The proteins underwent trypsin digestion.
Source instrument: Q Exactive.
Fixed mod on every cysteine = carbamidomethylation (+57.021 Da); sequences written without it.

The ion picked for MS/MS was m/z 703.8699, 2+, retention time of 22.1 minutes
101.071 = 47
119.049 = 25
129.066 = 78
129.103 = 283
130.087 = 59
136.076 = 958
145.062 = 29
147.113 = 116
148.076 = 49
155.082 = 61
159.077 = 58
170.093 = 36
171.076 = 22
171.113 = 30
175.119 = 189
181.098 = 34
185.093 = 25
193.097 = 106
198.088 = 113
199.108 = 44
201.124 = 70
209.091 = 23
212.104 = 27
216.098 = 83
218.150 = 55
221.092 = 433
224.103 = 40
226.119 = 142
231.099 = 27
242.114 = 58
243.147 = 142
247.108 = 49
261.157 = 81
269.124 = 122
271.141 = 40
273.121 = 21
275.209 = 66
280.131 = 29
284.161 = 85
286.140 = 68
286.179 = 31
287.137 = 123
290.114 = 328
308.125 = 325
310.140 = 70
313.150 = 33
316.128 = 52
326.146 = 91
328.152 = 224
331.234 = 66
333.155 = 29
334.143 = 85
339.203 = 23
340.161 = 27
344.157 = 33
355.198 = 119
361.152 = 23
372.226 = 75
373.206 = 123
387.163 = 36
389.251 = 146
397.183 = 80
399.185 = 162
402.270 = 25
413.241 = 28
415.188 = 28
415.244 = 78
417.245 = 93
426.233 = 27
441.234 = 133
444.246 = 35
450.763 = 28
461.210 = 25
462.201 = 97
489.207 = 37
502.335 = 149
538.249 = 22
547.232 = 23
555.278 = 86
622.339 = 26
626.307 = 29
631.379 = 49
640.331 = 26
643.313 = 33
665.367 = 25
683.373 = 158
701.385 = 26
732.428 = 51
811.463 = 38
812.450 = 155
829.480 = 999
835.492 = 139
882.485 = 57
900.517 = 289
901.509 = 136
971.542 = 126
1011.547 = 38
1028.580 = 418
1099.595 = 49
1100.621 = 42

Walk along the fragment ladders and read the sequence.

For the precursor at m/z 703.8699 in charge state 2+, the neutral mass is 1405.725 Da.

y ladder, starting at 19.018 for water plus a proton, read from the C-terminus:
y1 147.113: +128.095 = K
y2 275.209: +128.096 = K
y3 389.251: +114.042 = N
y4 502.335: +113.084 = L/I
y5 631.379: +129.044 = E
y6 732.428: +101.049 = T
y7 829.480: +97.052 = P
y8 900.517: +71.037 = A
y 1028.580: +128.063 = maybe Q, or A + G; order not shown
Step from the final y ion to the whole peptide (MH+): 378.15 = residues left unassigned

b series read N-terminus first; origin at a proton (1.007):
b2 221.092: +220.085 = maybe G + Y; order not shown
b3 308.125: +87.033 = S

The complement of y 1028.580 lies 71.03 from b 308.125: A

Combined: <220.085>SA<128.063>APTELNKK. These steps give only the mass of each gap. Mass does not tell L from I, so L stands for either.

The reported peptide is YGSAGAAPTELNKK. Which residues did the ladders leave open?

220.085 = YG (calculated 220.085)
128.063 = GA (calculated 128.059)
The peptide's calculated mass is 1405.720 Da.

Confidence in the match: confident, 99%
Marked peaks: int AG-CO 101.071 | int AG 129.066 | y1-H2O 129.103 | y1-NH3 130.087 | immonium Y 136.076 | int GS 145.062 | y1 147.113 | int SA 159.077 | int PT-CO 171.113 | int PT-H2O 181.098 | a2 193.097 | int GSA-H2O 198.088 | int PT 199.108 | int GSA 216.098 | b2 221.092 | int TE 231.099 | int NK 243.147 | int AGAA 271.141 | int GSAG 273.121 | y2 275.209 | a3 280.131 | int SAGA 287.137 | b3-H2O 290.114 | b3 308.125 | int PTE-H2O 310.140 | int PTE 328.152 | b4-H2O 361.152 | y3-NH3 372.226 | y3 389.251 | y7 2+ 415.244 | int PTEL 441.234 | y8 2+ 450.763 | b6-H2O 489.207 | y4 502.335 | int PTELN 555.278 | y13 2+ 622.339 | y5 631.379 | int PTELNK 683.373 | y6 732.428 | y7-H2O 811.463 | y7-NH3 812.450 | y7 829.480 | y8 900.517 | y10-NH3 1011.547 | y10 1028.580